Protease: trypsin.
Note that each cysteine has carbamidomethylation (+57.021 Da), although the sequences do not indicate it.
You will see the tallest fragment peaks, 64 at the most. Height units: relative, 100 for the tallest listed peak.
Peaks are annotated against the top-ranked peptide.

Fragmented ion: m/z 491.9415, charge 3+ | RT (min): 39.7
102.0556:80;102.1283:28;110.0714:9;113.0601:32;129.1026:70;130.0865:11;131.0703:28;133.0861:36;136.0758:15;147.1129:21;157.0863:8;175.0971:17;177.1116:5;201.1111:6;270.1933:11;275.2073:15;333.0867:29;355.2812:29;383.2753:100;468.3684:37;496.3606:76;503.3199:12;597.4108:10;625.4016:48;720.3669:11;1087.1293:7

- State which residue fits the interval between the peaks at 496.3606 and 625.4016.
  The two peaks differ by 129.0410; this matches glutamate (E), residue mass 129.0426.

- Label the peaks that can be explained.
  {"imm E": 102.0556, "y1-H2O": 129.1026, "y1-NH3": 130.0865, "y1": 147.1129, "b2": 270.1933, "y2": 275.2073, "internal-GCD": 333.0867, "a3": 355.2812, "b3": 383.2753, "a4": 468.3684, "b4": 496.3606, "y4": 503.3199, "a5": 597.4108, "b5": 625.4016, "y6": 720.3669}

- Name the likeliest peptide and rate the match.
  {"RLLIEEGCDIKK": "99%"}

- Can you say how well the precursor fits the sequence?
  Theory gives m/z 491.9413; the error is then +0.4 ppm.

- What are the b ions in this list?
  b2, b3, b4 and b5.

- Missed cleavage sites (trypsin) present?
  The missed-cleavage count is 2, with no cut after R1 and K11.